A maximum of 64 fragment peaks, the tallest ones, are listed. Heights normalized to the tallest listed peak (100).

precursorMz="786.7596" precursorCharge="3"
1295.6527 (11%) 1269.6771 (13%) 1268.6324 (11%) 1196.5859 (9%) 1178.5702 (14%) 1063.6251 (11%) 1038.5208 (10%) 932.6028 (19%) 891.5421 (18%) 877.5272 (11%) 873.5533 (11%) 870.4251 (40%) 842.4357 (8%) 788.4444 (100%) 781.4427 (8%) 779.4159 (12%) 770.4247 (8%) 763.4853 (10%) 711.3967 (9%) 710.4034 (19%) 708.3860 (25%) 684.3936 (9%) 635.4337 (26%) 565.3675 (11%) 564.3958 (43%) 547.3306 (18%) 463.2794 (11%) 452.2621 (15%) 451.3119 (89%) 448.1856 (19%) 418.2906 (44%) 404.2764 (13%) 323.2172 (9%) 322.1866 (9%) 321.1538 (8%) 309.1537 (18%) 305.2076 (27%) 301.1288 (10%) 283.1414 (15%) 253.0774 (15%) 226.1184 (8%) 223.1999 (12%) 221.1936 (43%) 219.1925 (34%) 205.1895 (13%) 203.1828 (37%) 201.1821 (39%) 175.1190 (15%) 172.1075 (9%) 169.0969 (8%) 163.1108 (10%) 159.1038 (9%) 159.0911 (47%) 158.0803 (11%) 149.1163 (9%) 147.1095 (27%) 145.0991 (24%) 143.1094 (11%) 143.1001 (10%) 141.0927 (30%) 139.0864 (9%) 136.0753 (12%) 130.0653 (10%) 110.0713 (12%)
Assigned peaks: 136.08: imm. Y | 159.09: imm. W | 226.12: int PAG | 305.21: whole tag | 418.29: b1 | 451.31: y1 | 547.33: b2 | 564.40: y2 | 635.43: y3 | 710.40: b3 | 763.49: y4 | 842.44: a4 | 870.43: b4 | 877.53: y5 | 1038.52: b6 | 1063.63: y6 | 1178.57: b8-H2O | 1196.59: b8 | 1295.65: b9
Top hit: [iTRAQ8plex]-LEYC[Carbamidomethyl]PAGTVWNQAIK[iTRAQ8plex], 99%
Elemental formula: C93[13C]14H168N26[15N]2O29S; Calculated mass: 2357.2663 Da; Mass error: -4.0 ppm; Bonds covered: 12 of 14; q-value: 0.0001; Specificity: one end was not made by the enzyme

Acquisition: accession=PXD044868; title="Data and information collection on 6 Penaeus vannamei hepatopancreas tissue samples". Sample from Penaeus vannamei. enzyme=trypsin. The peptides were measured on Q Exactive HF.